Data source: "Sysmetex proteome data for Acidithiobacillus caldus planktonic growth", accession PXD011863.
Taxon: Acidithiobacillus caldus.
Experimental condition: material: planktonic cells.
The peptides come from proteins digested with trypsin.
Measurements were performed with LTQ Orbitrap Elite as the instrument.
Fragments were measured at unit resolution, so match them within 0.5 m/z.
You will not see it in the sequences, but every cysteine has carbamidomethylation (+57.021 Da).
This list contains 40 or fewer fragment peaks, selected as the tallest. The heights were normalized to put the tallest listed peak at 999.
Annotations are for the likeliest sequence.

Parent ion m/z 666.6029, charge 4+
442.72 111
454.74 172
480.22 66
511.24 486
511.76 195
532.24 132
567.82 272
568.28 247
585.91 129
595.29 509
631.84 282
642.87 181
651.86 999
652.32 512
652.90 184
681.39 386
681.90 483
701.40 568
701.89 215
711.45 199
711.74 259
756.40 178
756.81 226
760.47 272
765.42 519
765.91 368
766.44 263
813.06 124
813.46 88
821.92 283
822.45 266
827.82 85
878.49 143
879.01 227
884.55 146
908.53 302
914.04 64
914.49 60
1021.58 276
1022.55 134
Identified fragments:
| m/z | ion |
|---|---|
| 651.86 | y12++ |
| 701.40 | y13++ |
| 765.42 | y14++ |
| 595.29 | y11++ |
| 681.39 | b6+ or b12++ |
| 908.53 | b8+ |
| 821.92 | y15++ |
| 631.84 | b11++ |
| 1021.58 | b9+ |
| 567.82 | b10++ |
| 711.74 | b19+++ |
| 454.74 | b8++ |
| 884.55 | y8-H2O+ |
| 878.49 | y16++ |
| 1022.55 | b9+ isotope |
| 532.24 | y5+ |
| 480.22 | y9++ |
Candidate peptides: {"AHPEVFNILLQVLDDGRLTDGQGR": "fairly confident"}
Modified residues: none; Elemental formula: C116H187N35O37; Monoisotopic mass: 2662.3827 Da; Error: -0.1 ppm; Observed mass: 2662.382 Da; Residues the ladder does not order: A1-I8, G16-T19, D20-R24